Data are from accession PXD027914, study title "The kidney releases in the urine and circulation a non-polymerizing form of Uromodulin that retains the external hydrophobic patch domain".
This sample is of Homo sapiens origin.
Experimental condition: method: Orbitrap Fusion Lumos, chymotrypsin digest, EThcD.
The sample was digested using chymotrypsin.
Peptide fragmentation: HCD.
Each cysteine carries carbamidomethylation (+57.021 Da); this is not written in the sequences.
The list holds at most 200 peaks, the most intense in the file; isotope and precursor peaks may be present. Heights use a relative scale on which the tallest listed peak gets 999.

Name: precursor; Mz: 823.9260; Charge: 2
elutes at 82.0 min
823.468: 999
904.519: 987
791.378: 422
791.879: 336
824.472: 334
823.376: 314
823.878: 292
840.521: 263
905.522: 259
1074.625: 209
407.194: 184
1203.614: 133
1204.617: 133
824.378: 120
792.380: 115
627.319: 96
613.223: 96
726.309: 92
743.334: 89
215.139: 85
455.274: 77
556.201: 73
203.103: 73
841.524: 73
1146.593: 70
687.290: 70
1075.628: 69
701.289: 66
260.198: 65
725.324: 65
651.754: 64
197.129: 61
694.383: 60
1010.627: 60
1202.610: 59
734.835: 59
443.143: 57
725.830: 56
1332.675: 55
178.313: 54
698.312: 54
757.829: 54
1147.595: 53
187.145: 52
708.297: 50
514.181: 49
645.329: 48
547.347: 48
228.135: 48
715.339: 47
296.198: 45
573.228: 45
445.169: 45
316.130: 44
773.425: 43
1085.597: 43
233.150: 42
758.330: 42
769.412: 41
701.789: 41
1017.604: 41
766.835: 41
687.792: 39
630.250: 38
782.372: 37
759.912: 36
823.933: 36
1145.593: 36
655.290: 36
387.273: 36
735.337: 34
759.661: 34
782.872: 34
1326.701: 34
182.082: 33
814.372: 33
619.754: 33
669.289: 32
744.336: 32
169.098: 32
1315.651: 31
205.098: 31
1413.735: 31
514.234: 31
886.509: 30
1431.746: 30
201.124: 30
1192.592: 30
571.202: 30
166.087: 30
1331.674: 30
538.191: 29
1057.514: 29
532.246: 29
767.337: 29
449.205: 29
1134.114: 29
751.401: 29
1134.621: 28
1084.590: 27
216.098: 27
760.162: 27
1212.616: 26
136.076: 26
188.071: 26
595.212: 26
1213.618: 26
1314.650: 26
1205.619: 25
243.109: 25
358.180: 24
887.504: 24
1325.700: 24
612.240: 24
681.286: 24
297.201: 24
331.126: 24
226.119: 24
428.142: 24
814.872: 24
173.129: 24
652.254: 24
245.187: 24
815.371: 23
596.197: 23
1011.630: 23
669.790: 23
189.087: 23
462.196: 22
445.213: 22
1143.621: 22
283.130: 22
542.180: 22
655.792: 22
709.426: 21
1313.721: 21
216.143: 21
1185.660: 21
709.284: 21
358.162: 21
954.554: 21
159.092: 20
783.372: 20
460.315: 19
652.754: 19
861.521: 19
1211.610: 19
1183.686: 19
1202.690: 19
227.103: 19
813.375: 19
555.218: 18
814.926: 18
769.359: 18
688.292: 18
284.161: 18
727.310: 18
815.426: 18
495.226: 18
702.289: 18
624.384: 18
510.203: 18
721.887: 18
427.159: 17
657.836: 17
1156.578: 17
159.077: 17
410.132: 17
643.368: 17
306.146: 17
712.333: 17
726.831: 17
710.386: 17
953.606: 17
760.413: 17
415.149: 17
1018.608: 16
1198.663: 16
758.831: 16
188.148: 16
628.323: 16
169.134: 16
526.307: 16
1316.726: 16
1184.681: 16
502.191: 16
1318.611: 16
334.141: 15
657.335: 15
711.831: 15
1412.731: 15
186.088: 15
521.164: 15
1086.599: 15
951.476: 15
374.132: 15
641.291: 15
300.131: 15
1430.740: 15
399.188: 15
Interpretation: ASGDNQGIPIM[Oxidation]SSIKL - high, 99%
Modifications: oxidation on M11
Monoisotopic mass: 1645.8345 Da
Bond coverage: 11 of 15
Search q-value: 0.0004
Neutral mass: 1645.837 Da
Residues the ladder does not order: A1-S2, P9-I10, S13-I14, K15-L16
Labelled peaks: y8 at 904.519, y8-CH4SO at 840.521, y8 iso1 at 905.522, y10 at 1074.625, b7-NH3 at 613.223, b8-NH3 at 726.309, b8 at 743.334, b6-NH3 at 556.201, y8-CH4SO iso1 at 841.524, y10 iso1 at 1075.628, y2 at 260.198, b8-H2O at 725.324, y6 at 694.383, y10-CH4SO at 1010.627, internal PIM[Oxidation]SSI at 645.329, y5 at 547.347, a8 at 715.339, b6 at 573.228, b5 at 445.169, y9 at 1017.604, b7 at 630.250, b8 iso1 at 744.336, y13-H2O at 1413.735, y8-H2O at 886.509, y13 at 1431.746, internal PIM[Oxidation]SS at 532.246, b3 at 216.098, internal PIM[Oxidation] at 358.180, b7-H2O at 612.240, b4 at 331.126, b5-NH3 at 428.142, y10-CH4SO iso1 at 1011.630, internal PIM[Oxidation]S at 445.213, y11-NH3 at 1185.660, y4 at 460.315, y11 at 1202.690, b6-H2O at 555.218, precursor-H2O²⁺ at 814.926, b8-NH3 iso1 at 727.310, precursor-H2O²⁺ iso1 at 815.426, b5-H2O at 427.159, b2 at 159.077, y9-CH4SO at 953.606, y9 iso1 at 1018.608, y12 at 1316.726, internal SGDN at 374.132, internal NQG at 300.131